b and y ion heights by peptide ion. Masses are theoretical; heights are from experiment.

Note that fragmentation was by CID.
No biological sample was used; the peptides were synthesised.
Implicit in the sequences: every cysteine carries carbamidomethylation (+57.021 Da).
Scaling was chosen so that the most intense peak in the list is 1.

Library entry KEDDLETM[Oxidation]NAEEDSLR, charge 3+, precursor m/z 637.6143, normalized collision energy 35
258.145	0.02 (b2)
288.203	0.03 (y2)
365.666	0.02 (b6 2+)
373.172	0.02 (b3)
374.677	0.03 (y6 2+)
375.235	0.09 (y3)
410.196	0.03 (y7 2+)
416.190	0.04 (b7 2+)
467.217	0.07 (y8 2+)
488.199	0.05 (b4)
489.708	0.05 (b8 2+)
490.262	0.22 (y4)
540.735	0.10 (y9 2+)
546.729	0.12 (b9 2+)
582.248	1.00 (b10 2+)
591.259	0.29 (y10 2+)
601.283	0.19 (b5)
619.305	0.70 (y5)
646.769	0.09 (b11 2+)
655.780	0.03 (y11 2+)
711.290	0.14 (b12 2+)
712.322	0.09 (y12 2+)
730.325	0.33 (b6)
748.347	0.87 (y6)
768.804	0.04 (b13 2+)
769.836	0.06 (y13 2+)
812.320	0.03 (b14 2+)
819.384	0.12 (y7)
827.349	0.01 (y14 2+)
831.373	0.09 (b7)
868.862	0.05 (b15 2+)
891.870	0.01 (y15 2+)
933.427	0.15 (y8)
978.408	0.09 (b8)
1080.463	0.01 (y9)
1092.451	0.02 (b9)
1163.489	0.05 (b10)

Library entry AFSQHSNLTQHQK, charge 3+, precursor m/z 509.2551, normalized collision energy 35
219.113	0.05 (b2)
275.171	0.02 (y2)
377.714	0.01 (y6 2+)
412.230	0.02 (y3)
434.203	0.02 (b4)
443.214	0.01 (b8 2+)
478.251	0.03 (y8 2+)
493.738	0.02 (b9 2+)
540.289	0.03 (y4)
546.781	0.09 (y9 2+)
610.810	0.04 (y10 2+)
626.297	0.04 (b11 2+)
641.337	0.06 (y5)
654.326	1.00 (y11 2+)
690.326	0.04 (b12 2+)
727.860	0.07 (y12 2+)
754.421	0.01 (y6)
772.337	0.01 (b7)

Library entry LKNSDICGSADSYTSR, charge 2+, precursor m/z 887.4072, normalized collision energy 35
262.151	0.01 (y2)
356.229	0.05 (b3)
363.199	0.06 (y3)
443.261	0.03 (b4)
526.262	0.06 (y4)
558.288	0.25 (b5)
613.294	0.78 (y5)
671.372	0.20 (b6)
709.796	0.01 (y13 2+)
728.321	0.18 (y6)
766.818	0.02 (y14 2+)
799.358	0.19 (y7)
800.351	0.06 (b15 2+)
831.403	0.46 (b7)
943.412	0.63 (y9)
975.456	0.07 (b9)
1046.494	0.07 (b10)
1103.442	1.00 (y10)
1161.521	0.45 (b11)
1216.526	0.65 (y11)
1248.552	0.03 (b12)
1331.553	0.15 (y12)
1411.616	0.06 (b13)
1418.585	0.21 (y13)
1512.663	0.03 (b14)
1532.628	0.43 (y14)
1599.696	0.02 (b15)

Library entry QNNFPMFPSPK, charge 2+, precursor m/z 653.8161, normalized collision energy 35
243.109	0.03 (b2)
244.166	0.09 (y2)
331.198	0.02 (y3)
357.152	0.03 (b3)
402.210	0.03 (y7 2+)
428.250	0.33 (y4)
475.744	0.03 (y8 2+)
504.220	0.14 (b4)
532.765	0.03 (y9 2+)
575.319	0.16 (y5)
589.787	0.12 (y10 2+)
601.273	0.07 (b5)
706.359	0.05 (y6)
732.313	0.03 (b6)
803.412	1.00 (y7)
879.382	0.05 (b7)
950.480	0.10 (y8)
1063.467	0.09 (b9)
1064.523	0.10 (y9)
1160.519	0.05 (b10)
1178.566	0.10 (y10)

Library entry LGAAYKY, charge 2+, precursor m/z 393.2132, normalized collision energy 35
171.113	0.44 (b2)
182.081	0.59 (y1)
242.150	0.27 (b3)
302.676	0.09 (b6 2+)
308.160	0.15 (y5 2+)
310.176	0.19 (y2)
313.187	0.21 (b4)
336.671	0.08 (y6 2+)
473.239	0.57 (y3)
476.250	0.23 (b5)
544.277	0.51 (y4)
604.345	0.34 (b6)
615.314	1.00 (y5)
672.335	0.67 (y6)

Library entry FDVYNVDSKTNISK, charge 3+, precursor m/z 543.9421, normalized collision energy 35
263.103	0.16 (b2)
362.171	0.04 (b3)
389.227	0.07 (y7 2+)
446.740	0.02 (y8 2+)
461.272	0.01 (y4)
496.275	0.04 (y9 2+)
525.234	0.02 (b4)
553.296	0.05 (y10 2+)
562.320	0.02 (y5)
634.828	0.53 (y11 2+)
684.362	1.00 (y12 2+)
698.841	0.02 (b12 2+)
741.875	0.29 (y13 2+)
777.446	0.01 (y7)
853.373	0.02 (b7)
892.473	0.02 (y8)